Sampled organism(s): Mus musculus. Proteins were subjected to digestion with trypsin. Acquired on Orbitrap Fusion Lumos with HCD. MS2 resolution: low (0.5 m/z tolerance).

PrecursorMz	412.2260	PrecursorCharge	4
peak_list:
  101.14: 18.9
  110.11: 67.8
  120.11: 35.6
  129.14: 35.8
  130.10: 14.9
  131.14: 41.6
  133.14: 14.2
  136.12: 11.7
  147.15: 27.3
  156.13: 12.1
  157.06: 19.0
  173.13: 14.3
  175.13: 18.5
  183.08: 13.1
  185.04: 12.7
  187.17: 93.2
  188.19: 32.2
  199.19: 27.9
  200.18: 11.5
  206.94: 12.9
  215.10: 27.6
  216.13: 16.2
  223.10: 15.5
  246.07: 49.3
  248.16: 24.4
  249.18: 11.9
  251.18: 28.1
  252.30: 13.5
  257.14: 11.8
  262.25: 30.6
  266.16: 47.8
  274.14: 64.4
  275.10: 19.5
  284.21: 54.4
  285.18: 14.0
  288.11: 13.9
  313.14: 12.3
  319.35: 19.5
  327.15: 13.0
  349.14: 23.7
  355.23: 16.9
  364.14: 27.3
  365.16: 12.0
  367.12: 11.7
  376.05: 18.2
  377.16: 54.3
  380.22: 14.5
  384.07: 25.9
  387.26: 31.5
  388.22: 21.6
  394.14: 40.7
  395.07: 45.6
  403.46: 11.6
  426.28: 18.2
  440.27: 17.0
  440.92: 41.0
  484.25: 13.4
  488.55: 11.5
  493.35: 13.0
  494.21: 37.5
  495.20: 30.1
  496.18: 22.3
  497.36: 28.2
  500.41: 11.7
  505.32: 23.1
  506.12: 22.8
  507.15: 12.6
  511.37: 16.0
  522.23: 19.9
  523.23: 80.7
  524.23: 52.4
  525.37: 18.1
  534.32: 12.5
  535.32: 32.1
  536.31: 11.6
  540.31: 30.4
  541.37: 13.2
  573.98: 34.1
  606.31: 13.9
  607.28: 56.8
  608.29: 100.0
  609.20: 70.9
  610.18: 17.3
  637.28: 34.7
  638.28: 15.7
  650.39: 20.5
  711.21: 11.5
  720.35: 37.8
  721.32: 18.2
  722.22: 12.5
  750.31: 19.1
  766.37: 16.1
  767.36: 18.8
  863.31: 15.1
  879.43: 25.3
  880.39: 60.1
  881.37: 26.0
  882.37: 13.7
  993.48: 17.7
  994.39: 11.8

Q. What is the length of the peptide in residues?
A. 14 residues long.

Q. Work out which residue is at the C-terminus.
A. K, that is, lysine.

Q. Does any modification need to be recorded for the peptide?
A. Yes, it has carbamidomethylation on C2.

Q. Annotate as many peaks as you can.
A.
| m/z | ion |
|---|---|
| 147.15 | y(1) |
| 284.21 | y(2) |
| 355.23 | y(3) |
| 540.31 | y(5) |
| 767.36 | y(7) |
| 505.32 | y(9)++ |
| 573.98 | y(10)++ |
| 274.14 | b(2) |
| 387.26 | b(3) |
| 500.41 | b(4) |
| 637.28 | b(5) |
| 319.35 | b(5)++ |
| 879.43 | b(7) |
| 993.48 | b(8) |
| 497.36 | b(8)++ |
| 129.14 | y(1)-H2O |
| 266.16 | y(2)-H2O |
| 394.14 | y(4)-H2O |
| 246.07 | a(2) |
| 110.11 | imm H |
| 541.37 | y(5) iso1 |
| 638.28 | b(5) iso1 |
| 994.39 | b(8) iso1 |

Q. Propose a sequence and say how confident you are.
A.
* LC(+57.02)LIHIENIQGAHK (confidence 99%)

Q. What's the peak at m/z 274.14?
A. Ion b(2) is the peak at m/z 274.14: the first 2 residues (LC), charge 1+.

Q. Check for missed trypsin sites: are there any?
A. Zero.

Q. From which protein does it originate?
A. Terminal uridylyltransferase 4 (Tut4, B2RX14), residues 328 to 341.